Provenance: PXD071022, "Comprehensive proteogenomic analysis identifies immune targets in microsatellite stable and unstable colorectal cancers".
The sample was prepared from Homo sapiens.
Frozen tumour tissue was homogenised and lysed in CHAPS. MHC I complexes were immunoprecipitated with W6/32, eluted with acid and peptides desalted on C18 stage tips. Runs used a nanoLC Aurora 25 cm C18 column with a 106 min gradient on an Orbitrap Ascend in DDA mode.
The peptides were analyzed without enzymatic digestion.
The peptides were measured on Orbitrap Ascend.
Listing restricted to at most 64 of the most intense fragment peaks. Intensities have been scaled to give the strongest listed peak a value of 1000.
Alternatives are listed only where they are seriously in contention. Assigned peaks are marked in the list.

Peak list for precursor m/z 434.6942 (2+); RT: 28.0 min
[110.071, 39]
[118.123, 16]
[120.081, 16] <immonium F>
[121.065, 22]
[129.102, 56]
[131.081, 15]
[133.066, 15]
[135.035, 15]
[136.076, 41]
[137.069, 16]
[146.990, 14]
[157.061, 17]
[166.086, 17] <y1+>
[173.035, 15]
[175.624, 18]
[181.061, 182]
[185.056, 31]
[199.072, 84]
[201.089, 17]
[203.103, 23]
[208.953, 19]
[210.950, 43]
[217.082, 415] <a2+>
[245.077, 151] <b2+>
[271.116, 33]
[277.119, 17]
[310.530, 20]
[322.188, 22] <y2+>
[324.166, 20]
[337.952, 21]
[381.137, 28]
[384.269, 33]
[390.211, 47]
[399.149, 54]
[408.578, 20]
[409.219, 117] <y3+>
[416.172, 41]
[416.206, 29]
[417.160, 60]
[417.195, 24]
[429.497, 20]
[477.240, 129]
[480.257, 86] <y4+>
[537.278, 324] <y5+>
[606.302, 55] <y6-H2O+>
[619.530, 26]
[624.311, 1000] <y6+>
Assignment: DESGASRF (prob. 0.99)
Mods: none
Formula: C35H53N11O15
Calculated monoisotopic mass: 867.3723 Da
Error: +1.8 ppm
Intensity explained: 63%
Protein: Heat shock 70 kDa protein 14 (HSPA14, Q0VDF9)
Neutral mass: 867.374 Da